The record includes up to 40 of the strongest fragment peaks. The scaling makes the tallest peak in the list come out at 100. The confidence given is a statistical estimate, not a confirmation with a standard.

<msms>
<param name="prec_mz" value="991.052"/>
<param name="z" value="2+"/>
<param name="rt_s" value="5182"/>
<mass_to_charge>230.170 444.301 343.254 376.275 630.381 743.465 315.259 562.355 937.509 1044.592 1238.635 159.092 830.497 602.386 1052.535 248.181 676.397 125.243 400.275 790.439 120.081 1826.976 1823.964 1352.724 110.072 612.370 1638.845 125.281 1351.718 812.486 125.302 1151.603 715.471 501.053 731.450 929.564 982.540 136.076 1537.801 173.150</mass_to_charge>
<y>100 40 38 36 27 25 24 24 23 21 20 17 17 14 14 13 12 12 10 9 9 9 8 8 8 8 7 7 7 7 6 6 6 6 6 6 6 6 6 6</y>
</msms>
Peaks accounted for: 120.081: imm. F, 159.092: imm. W, 230.170: tag ion, 315.259: a1+, 343.254: b1+, 376.275: y1+, 444.301: b2+, 562.355: y2+, 602.386: a3+, 612.370: b3-H2O+, 630.381: b3+, 676.397: y3+, 715.471: a4+, 743.465: b4+, 790.439: y4+, 812.486: b5-H2O+, 830.497: b5+, 929.564: b6+, 937.509: y5+, 982.540: p-NH3++, 1044.592: b7+, 1052.535: y6+, 1151.603: y7+, 1238.635: y8+, 1351.718: y9+, 1352.724: y9+ M+1, 1537.801: y10+, 1638.845: y11+
Best hit: (tmt)-LTWLSVDFNNWK(tmt) [99%]
Mods: a TMT 6/10/11-plex tag on the N-terminus and a TMT 6/10/11-plex tag on K12
Monoisotopic mass: 1980.0875 Da
Bonds covered: 11 of 11
Organism: Gadus morhua
Observed mass: 1980.089 Da
Order not shown by the fragments: none

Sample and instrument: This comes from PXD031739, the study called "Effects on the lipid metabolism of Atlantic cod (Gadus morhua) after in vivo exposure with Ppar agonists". The sample derives from Gadus morhua. Juvenile male Atlantic cod were injected with the Ppar agonists WY-14,643 or GW501516 at low and high dose, or with solvent control. Liver proteomics with TMT 10-plex labelling was used to study effects on lipid metabolism. Conditions of this sample: material: liver. Digest: trypsin. Fragmentation: HCD; instrument: Q Exactive.